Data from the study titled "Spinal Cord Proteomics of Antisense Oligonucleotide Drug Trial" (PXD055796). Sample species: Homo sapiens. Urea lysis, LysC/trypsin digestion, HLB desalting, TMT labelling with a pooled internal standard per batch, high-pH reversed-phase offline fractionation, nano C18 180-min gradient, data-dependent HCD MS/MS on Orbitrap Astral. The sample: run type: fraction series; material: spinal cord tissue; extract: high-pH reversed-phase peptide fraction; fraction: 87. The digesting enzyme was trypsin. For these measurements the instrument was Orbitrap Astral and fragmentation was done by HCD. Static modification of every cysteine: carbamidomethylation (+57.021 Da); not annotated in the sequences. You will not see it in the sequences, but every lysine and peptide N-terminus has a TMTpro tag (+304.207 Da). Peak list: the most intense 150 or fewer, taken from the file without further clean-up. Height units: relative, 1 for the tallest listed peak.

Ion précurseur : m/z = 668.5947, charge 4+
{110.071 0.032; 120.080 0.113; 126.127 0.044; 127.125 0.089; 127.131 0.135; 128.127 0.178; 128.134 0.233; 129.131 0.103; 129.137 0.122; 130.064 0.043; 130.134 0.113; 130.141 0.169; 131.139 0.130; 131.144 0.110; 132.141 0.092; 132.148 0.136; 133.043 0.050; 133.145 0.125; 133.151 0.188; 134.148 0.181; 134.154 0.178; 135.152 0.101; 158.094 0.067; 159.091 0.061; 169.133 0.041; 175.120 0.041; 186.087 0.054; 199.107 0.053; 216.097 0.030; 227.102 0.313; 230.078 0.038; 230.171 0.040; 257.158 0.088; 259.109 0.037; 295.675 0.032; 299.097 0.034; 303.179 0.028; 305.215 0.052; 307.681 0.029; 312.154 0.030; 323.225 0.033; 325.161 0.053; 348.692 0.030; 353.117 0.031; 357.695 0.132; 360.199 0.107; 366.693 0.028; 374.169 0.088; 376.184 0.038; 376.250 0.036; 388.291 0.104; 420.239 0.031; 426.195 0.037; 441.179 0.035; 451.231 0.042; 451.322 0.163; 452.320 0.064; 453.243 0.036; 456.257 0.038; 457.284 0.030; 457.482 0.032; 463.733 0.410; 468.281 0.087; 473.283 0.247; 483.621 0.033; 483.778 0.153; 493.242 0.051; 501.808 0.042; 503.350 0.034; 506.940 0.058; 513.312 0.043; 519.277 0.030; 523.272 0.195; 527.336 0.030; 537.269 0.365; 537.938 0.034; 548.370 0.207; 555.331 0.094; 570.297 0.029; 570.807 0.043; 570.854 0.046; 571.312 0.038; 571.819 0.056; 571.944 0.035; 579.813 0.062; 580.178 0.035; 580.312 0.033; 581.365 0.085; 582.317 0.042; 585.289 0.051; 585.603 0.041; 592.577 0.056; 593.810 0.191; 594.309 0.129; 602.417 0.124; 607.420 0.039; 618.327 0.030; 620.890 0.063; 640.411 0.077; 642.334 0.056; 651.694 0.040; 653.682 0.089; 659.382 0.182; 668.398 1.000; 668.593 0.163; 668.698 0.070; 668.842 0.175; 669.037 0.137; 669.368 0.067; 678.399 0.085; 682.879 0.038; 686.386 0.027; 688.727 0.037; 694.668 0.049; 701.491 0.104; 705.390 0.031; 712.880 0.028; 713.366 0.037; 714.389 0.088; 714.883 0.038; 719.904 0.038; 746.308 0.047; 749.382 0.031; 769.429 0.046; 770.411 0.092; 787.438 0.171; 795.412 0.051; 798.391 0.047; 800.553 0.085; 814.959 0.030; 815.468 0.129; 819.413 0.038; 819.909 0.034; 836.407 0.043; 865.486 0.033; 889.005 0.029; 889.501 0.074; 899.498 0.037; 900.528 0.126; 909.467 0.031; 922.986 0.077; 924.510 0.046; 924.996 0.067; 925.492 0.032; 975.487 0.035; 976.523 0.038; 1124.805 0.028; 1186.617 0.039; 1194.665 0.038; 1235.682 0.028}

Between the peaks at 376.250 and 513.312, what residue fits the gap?
The difference is 137.062, which corresponds to histidine (H), residue mass 137.059.

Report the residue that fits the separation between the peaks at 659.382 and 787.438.
With a residue mass of 128.059, glutamine (Q) matches the gap of 128.056.

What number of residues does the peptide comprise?
Length: 21 residues.

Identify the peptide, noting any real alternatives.
* AHSNPDFLPVDNCLQSVLGQR - confident

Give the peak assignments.
110.071 immonium H
120.080 immonium F
126.127 reporter ion
127.125 reporter ion
127.131 reporter ion
128.127 reporter ion
128.134 reporter ion
129.131 reporter ion
129.137 reporter ion
130.134 reporter ion
130.141 reporter ion
131.139 reporter ion
131.144 reporter ion
132.141 reporter ion
132.148 reporter ion
133.043 immonium C(cam)
133.145 reporter ion
133.151 reporter ion
134.148 reporter ion
134.154 reporter ion
135.152 reporter ion
158.094 y_1-17
175.120 y_1
257.158 b_2^2
303.179 y_2
305.215 whole tag
312.154 internal PVD
348.692 b_4-18^2
357.695 b_4^2
360.199 y_3
376.184 internal DFL
376.250 b_1
426.195 internal PVDN
456.257 y_4-17
463.733 b_6^2
473.283 y_4
513.312 b_2
537.269 b_7^2
555.331 y_5-17
585.289 b_8-17^2
593.810 b_8^2
594.309 b_8^2 M+1
642.334 b_9^2
659.382 y_6
668.593 precursor^4
668.842 precursor^4 M+1
682.879 b_10-18^2
686.386 a_4
714.389 b_4
749.382 b_11^2
769.429 y_7-18
770.411 y_7-17
787.438 y_7
900.528 y_8
1186.617 b_8

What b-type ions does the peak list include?
b1, b2, b4, b6, b7, b8, b9 and b11.

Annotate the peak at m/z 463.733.
That's b_6^2 at m/z 463.733, in other words the first 6 residues (AHSNPD), charge 2+.